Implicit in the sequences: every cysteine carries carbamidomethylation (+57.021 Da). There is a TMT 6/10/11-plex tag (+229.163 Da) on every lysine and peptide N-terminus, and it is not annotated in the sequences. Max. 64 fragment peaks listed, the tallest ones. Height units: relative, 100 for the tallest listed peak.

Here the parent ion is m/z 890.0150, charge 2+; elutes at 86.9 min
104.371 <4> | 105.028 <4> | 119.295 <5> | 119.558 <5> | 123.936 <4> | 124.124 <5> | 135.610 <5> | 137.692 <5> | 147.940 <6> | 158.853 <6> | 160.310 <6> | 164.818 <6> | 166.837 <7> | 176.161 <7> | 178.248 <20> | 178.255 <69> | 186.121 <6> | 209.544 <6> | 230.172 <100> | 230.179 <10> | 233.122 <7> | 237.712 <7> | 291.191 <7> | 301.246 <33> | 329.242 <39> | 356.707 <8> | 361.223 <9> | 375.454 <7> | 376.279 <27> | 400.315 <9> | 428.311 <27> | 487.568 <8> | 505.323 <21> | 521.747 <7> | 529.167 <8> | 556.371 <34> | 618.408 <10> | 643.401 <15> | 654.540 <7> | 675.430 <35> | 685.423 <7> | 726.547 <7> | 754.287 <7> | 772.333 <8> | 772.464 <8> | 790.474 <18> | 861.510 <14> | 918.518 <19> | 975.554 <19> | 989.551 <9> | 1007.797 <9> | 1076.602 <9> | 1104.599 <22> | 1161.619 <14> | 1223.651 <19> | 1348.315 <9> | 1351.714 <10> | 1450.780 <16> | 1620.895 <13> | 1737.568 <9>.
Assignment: VVQSFANEGIEK 0.99
Molecular formula: C74[13C]8H133N17[15N]2O24
Calculated monoisotopic mass: 1777.9980 Da
Bond coverage: 11 of 11
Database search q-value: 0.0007
Protein match: ABC transporter related (Dhaf_2528, B8FUE1)
Position in protein: 210-221
Residues whose order the peaks leave open: none
Annotated peaks: 230.172 cleaved tag, 301.246 a1, 329.242 b1, 376.279 y1, 400.315 a2, 428.311 b2, 505.323 y2, 556.371 b3, 618.408 y3, 643.401 b4, 675.430 y4, 772.464 b5-18, 790.474 b5, 861.510 b6, 918.518 y6, 975.554 b7, 989.551 y7, 1076.602 a8, 1104.599 b8, 1161.619 b9, 1223.651 y9, 1351.714 y10, 1450.780 y11

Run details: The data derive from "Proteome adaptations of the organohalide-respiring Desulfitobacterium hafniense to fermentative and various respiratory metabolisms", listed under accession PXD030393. The sample was prepared from Desulfitobacterium hafniense DCB-2. The sample was digested using trypsin. Instrument and fragmentation method: Orbitrap Fusion Lumos, HCD.